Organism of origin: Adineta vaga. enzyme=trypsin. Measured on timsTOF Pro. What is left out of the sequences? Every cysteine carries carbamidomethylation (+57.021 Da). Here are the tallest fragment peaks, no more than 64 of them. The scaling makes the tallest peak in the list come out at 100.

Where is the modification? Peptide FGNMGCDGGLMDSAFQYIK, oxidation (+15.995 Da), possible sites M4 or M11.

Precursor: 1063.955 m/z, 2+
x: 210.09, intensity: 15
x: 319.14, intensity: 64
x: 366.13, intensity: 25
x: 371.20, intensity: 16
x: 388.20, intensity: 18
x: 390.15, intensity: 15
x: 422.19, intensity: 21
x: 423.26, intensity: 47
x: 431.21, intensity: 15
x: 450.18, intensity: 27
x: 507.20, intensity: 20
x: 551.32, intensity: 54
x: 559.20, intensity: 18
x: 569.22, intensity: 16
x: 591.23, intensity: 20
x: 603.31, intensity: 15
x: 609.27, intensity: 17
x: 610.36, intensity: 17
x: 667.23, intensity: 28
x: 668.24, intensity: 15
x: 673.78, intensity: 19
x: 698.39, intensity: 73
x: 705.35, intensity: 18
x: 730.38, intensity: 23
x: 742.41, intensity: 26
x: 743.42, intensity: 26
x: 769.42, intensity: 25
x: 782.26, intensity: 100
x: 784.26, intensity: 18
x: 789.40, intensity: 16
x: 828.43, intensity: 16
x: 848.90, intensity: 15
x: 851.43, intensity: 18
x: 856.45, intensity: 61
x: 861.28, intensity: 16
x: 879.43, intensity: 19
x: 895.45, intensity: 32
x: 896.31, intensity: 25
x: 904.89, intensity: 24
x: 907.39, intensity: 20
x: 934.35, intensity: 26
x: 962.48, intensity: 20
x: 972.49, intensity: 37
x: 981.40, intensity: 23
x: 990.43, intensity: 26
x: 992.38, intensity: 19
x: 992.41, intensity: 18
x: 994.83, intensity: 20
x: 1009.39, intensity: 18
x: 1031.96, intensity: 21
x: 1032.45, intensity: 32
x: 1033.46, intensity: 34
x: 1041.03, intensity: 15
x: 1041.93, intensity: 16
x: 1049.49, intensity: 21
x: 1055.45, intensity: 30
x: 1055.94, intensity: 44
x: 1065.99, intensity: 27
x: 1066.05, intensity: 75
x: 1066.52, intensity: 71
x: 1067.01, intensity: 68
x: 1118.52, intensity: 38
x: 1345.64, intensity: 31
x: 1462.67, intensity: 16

Localization to M11 is in line with b_7 at 782.26, y_9 at 1118.52 and y_12 at 1345.64; localization to M4 is not. Site = M11; peptide = FGNMGCDGGLM[+15.9949]DSAFQYIK.

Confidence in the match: near certain
Identified fragments: b_3 = 319.14, y_3 = 423.26, b_4 = 450.18, b_5 = 507.20, y_4 = 551.32, b_6 = 667.23, y_5 = 698.39, y_6 = 769.42, b_7 = 782.26, y_7 = 856.45, b_9 = 896.31, y_16++ = 904.89, y_18-H2O++ = 981.40, y_18++ = 990.43, b_10-NH3 = 992.38, b_10 = 1009.39, prec-CH4SO++ = 1031.96, prec-CH4SO++ isotope = 1032.45, prec-NH3++ = 1055.45, y_9 = 1118.52, y_12 = 1345.64